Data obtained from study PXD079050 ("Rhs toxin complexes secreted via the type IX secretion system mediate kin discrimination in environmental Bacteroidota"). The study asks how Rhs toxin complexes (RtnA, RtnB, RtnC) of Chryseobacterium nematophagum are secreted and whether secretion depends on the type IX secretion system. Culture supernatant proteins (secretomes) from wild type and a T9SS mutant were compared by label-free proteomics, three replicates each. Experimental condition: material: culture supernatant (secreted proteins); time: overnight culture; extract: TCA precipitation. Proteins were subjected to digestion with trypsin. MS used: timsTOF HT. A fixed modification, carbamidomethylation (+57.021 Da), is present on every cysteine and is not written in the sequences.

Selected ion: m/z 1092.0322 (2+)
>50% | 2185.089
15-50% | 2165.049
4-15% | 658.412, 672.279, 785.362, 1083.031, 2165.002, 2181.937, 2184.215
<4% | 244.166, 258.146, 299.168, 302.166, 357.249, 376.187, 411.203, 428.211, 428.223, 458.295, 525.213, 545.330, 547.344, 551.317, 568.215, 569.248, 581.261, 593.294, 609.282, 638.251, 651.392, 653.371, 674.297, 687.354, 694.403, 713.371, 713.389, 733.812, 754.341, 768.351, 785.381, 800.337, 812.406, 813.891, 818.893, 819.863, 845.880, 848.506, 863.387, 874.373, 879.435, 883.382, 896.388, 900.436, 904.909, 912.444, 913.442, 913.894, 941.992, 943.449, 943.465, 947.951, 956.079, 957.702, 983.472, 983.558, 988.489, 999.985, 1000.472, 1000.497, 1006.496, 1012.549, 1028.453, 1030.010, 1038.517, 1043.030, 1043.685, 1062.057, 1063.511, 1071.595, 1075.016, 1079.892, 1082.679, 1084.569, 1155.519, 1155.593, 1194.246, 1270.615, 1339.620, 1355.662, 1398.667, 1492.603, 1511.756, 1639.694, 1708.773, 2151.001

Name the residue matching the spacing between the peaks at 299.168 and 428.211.
The separation is 129.043, consistent with glutamate (E) at residue mass 129.043.

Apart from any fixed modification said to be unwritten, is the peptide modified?
No, none to report.

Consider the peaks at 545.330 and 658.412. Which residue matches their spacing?
Spacing 113.082 -> leucine or isoleucine (L/I), residue mass 113.084.

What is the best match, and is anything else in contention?
NALEEDIQDGDHSTLSTIPK, probability 0.99

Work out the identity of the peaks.
mz,ion
244.166,y2
299.168,b3
357.249,y3
428.211,b4
458.295,y4
545.330,y5
658.412,y6
672.279,b6
768.351,b7-NH3
785.362,b7
813.891,y15++
819.863,b15++
863.387,b16++
896.388,b8-NH3
904.909,b17-H2O++
913.442,b8
913.894,b17++
983.558,y9
1028.453,b9
1083.031,parent-H2O++
1155.593,y11
1270.615,y12
1398.667,y13
1511.756,y14

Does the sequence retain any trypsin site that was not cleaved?
The peptide contains none.

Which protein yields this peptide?
nicotinate-nucleotide diphosphorylase (carboxylating) (nadC, A0A3M7TBP7), residues 18 to 37.

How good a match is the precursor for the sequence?
With a calculated m/z of 1092.0268, the error comes to +5.0 ppm.